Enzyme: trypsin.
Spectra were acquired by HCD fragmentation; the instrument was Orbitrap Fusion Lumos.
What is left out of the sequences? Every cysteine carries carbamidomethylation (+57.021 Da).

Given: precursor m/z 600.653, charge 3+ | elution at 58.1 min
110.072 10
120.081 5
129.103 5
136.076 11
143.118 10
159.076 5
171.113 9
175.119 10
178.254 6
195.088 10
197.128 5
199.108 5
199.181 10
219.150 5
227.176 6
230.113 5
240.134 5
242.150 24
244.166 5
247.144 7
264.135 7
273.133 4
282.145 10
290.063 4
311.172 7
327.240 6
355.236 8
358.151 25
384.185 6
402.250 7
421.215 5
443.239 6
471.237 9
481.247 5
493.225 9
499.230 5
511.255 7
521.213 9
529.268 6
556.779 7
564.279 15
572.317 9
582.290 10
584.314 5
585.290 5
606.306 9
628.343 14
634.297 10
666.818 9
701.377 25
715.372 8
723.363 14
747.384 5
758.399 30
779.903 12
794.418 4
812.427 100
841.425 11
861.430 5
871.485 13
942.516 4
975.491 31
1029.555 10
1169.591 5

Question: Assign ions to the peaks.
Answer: 175.119: y1 | 402.250: y3 | 628.343: y5 | 715.372: y6 | 812.427: y7 | 975.491: y8 | 556.779: y9 2+ | 585.290: y10 2+ | 666.818: y11 2+ | 723.363: y12 2+ | 779.903: y13 2+ | 242.150: b3 | 355.236: b4 | 794.418: y7-H2O | 327.240: a4 | 143.118: internal GI-CO | 171.113: internal GI | 195.088: internal GH | 199.181: internal II-CO | 227.176: internal II | 264.135: internal PSP-H2O | 282.145: internal PSP | 358.151: internal YGH | 471.237: internal LYGH | 521.213: internal YGHY | 110.072: Imm-H | 136.076: Imm-Y

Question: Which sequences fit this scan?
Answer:
1. AGIILYGHYPSPEVQR (prob. 0.99)

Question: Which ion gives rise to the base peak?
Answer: Peak m/z 812.427 -> y7: the last 7 residues (PSPEVQR), charge 1+.

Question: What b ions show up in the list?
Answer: b3 and b4.

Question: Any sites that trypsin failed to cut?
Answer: There are none.